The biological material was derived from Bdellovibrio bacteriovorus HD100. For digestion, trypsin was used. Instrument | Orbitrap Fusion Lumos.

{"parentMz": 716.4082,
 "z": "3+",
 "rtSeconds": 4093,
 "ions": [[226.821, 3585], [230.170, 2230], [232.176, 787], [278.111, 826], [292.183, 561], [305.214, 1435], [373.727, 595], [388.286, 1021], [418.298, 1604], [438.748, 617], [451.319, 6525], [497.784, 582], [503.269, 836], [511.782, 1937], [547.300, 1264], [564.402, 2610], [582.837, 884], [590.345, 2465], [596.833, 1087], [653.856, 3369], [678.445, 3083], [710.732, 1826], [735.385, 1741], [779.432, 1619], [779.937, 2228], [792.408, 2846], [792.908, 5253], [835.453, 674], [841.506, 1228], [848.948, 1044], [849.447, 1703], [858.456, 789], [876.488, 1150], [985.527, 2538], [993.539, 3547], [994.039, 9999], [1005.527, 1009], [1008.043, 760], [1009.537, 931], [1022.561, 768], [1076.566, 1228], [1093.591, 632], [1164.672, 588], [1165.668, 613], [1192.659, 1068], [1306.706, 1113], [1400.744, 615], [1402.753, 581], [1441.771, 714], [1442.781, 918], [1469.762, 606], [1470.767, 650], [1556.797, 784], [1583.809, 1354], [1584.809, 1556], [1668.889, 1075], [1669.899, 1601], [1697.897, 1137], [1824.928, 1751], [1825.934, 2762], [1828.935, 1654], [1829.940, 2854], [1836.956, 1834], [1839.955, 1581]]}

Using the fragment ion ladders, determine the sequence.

The precursor has m/z 716.4082 and charge 3+, which gives a neutral mass of 2146.203 Da.

The y series goes from the C-terminus, and its starting value is water plus a proton (19.018):
y1 451.319: +432.301 = K(+304.21)
y2 564.402: +113.083 = L/I
y3 678.445: +114.043 = N
y4 841.506: +163.061 = Y
MH+ minus the last y ion: 1305.70 = an unread stretch

Reading the b ions from the N-terminus, with a proton (1.007) as the start:
b1 418.298: +417.291 = L/I with the terminal +304.21
b3 590.345: +172.047 = a gap that fits D + G (order open)
b(n) 1022.561: +432.216 = an unread stretch
b(n) 1093.591: +71.030 = A
b(n) 1192.659: +99.068 = V
b(n) 1306.706: +114.047 = N
b(n) 1469.762: +163.056 = Y
b(n) 1583.809: +114.047 = N
Taking water and the last b ion from MH+ leaves 545.39 = a gap that fits K(+304.21) + L/I (order open)

From these steps alone: (+304.21)-L{172.047}{432.216}AVNYNLK(+304.21). L stands for leucine or isoleucine, which have the same mass.

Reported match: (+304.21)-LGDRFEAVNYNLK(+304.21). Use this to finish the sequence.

The gap of 172.047 is GD, calculated 172.048.
The gap of 432.216 is RFE, calculated 432.212.
Peptide mass: 2146.203 Da (calculated).

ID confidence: very high, 99%
Fragment assignments: 451.319 y1, 564.402 y2, 678.445 y3, 841.506 y4, 779.432 y10++, 418.298 b1, 590.345 b3, 373.727 b4++, 1022.561 b6, 511.782 b6++, 1093.591 b7, 547.300 b7++, 1192.659 b8, 596.833 b8++, 1306.706 b9, 653.856 b9++, 1469.762 b10, 735.385 b10++, 1583.809 b11, 792.408 b11++, 848.948 b12++, 876.488 b5-NH3, 438.748 b5-NH3++, 1005.527 b6-NH3, 503.269 b6-NH3++, 1076.566 b7-NH3, 1164.672 a8, 1441.771 a10, 710.732 precursor-NH3+++, 278.111 NY internal, 305.214 intact tag, 779.937 y10++ isotope, 792.908 b11++ isotope, 849.447 b12++ isotope, 1165.668 a8 isotope, 1442.781 a10 isotope, 1470.767 b10 isotope, 1584.809 b11 isotope